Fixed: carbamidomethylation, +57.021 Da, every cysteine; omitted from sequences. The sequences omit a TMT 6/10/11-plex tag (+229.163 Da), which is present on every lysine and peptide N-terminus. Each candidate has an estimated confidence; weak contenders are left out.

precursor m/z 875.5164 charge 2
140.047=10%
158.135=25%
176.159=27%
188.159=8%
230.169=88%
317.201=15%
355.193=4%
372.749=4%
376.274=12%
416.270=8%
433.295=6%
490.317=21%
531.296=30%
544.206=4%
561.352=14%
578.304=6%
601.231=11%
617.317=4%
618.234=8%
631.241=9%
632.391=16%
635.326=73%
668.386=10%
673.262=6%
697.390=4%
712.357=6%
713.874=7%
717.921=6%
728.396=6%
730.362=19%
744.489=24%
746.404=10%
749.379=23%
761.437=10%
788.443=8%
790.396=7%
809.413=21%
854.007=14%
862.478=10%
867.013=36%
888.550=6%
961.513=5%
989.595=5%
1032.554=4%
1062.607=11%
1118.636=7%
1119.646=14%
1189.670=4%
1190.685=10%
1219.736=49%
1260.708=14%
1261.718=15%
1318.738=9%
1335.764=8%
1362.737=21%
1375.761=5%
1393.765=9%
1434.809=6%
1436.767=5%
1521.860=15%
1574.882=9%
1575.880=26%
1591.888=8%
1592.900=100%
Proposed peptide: SVDKTEAAGGK
P(correct): 99%
Other candidates: none
Calculated monoisotopic mass: 1749.0241 Da
Error: -3.3 ppm
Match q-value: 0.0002
Measured neutral mass: 1749.018 Da
Peak identities: tag ion 230.169; b1+ 317.201; y1+ 376.274; b2+ 416.270; y2+ 433.295; y3+ 490.317; b3+ 531.296; y4+ 561.352; y5+ 632.391; y6+ 761.437; y7+ 862.478; precursor-NH3++ 867.013; b4+ 888.550; b5+ 989.595; b6+ 1118.636; b7+ 1189.670; y8+ 1219.736; b8+ 1260.708; b8+ isotope 1261.718

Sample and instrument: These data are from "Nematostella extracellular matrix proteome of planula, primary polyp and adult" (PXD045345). Sampled organism(s): Nematostella vectensis. Sample details: material: decellularized mesoglea (extracellular matrix). The protein sample was treated with trypsin for digestion. The instrument used was Q Exactive.